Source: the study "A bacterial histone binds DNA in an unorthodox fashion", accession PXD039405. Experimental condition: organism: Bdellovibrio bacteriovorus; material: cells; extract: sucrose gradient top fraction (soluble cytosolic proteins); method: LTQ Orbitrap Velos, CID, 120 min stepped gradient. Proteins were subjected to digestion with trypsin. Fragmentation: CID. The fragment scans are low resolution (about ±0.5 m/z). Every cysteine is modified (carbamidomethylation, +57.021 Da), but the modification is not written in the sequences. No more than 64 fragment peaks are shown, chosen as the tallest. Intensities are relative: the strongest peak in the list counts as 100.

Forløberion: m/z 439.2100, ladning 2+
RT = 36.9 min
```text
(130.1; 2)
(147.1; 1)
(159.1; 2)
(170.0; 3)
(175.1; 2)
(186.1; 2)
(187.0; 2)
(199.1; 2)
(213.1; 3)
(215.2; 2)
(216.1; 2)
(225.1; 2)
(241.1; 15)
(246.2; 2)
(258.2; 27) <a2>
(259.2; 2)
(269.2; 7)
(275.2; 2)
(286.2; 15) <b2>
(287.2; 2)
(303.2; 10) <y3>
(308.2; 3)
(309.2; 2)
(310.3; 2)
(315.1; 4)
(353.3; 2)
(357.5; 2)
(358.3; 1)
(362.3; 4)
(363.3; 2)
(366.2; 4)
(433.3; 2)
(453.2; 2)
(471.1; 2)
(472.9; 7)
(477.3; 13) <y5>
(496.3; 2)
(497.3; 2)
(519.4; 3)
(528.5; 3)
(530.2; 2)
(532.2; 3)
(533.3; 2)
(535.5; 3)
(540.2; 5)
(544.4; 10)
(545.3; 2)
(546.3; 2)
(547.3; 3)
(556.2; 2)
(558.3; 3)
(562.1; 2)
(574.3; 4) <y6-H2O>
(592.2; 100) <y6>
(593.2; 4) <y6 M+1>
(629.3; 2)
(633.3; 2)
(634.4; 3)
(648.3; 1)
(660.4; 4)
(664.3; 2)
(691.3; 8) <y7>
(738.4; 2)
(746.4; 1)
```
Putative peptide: WVDSSGAR [99%]
Calculated monoisotopic mass: 876.4090 Da
Precursor error: -4.0 ppm
Intensity explained: 54%
Cleavages seen: 4 of 7
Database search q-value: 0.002
From protein: Biosynthetic arginine decarboxylase (speA, A0A1Z3NCA5)
Protein positions: 208-215
Protein's organism: Bdellovibrio bacteriovorus
Observed mass: 876.405 Da
Residues whose order the peaks leave open: G6-R8